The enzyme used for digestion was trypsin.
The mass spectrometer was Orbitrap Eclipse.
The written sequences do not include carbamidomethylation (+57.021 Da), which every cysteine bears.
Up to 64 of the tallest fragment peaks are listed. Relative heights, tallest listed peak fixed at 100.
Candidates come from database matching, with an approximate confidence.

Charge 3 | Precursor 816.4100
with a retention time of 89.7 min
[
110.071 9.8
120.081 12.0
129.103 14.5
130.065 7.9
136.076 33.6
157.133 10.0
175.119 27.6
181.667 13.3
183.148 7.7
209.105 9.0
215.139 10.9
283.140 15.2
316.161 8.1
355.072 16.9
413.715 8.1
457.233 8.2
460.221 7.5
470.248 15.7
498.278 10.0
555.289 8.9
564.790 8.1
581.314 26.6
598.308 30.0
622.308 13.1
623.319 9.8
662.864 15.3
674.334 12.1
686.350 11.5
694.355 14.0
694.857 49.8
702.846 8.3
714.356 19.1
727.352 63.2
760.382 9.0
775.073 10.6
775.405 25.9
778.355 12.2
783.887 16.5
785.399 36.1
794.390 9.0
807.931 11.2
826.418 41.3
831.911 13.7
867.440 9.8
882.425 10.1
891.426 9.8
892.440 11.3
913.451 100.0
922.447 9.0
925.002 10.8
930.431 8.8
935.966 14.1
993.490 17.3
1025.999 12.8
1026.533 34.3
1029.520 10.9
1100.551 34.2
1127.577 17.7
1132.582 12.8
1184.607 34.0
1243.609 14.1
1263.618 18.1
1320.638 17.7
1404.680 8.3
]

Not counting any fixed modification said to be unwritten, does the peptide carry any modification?
Nope.

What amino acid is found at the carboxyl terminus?
The residue is arginine (R).

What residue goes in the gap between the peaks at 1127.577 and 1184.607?
Observed difference: 57.030. Matching residue: glycine (G). Residue mass: 57.021.

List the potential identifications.
SATFAVHAPFAYGTLSVEQGTHR
Match confidence: very high, 99%

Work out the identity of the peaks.
* 913.451 = y8
* 727.352 = y6
* 826.418 = y7
* 785.399 = b8
* 1026.533 = y9
* 1100.551 = b11
* 1184.607 = y11
* 136.076 = immonium Y
* 598.308 = y5
* 175.119 = y1
* 714.356 = b7
* 1263.618 = b12
* 1320.638 = b13
* 1127.577 = y10
* 470.248 = y4
* 935.966 = y17^2
* 831.911 = y15^2
* 674.334 = y12^2
* 120.081 = immonium F
* 215.139 = int TL
* 1029.520 = b10
* 110.071 = immonium H
* 867.440 = y16^2
* 209.105 = int HA
* 555.289 = y10-H2O^2
* 457.233 = y8^2
* 413.715 = y7^2
* 460.221 = b5-H2O